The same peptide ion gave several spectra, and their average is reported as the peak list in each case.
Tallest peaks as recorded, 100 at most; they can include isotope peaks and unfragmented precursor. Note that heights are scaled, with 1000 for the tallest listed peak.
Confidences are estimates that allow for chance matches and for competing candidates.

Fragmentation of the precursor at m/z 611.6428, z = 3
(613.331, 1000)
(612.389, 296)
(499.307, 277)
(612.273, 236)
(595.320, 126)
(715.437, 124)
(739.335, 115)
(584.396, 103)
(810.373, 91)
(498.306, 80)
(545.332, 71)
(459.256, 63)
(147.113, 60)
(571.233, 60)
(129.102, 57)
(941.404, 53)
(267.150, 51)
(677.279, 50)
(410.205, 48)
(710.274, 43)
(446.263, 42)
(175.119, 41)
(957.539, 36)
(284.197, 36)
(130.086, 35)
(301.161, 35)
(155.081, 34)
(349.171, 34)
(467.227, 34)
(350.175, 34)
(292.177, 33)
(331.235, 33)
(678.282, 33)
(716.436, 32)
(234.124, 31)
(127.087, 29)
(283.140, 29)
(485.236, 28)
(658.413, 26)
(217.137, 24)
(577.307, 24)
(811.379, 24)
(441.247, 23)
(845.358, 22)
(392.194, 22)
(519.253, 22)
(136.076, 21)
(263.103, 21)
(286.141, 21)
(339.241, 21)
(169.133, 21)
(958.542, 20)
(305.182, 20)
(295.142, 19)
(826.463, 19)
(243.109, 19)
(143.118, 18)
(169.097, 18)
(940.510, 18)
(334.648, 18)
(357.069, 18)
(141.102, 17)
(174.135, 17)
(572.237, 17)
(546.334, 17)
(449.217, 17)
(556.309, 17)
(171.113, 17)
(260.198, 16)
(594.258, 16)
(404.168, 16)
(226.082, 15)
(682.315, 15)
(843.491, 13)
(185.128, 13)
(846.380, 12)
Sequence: RYDQDPTNQGIVDALK (prob. 99%)
Modifications: none
Monoisotopic mass: 1831.9064 Da
Share of listed intensity explained: 16%
Peak assignments:
y7	715.437
y5	545.332
y1	147.113
y1-H2O	129.102
y4	446.263
y9	957.539
y1-NH3	130.086
a2	292.177
y3	331.235
y7 iso1	716.436
y6	658.413
imm. Y	136.076
y9 iso1	958.542
y8-NH3	826.463
y9-NH3	940.510
y5 iso1	546.334
y2	260.198
y8	843.491

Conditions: The sample comes from Escherichia coli. Frag. method: HCD.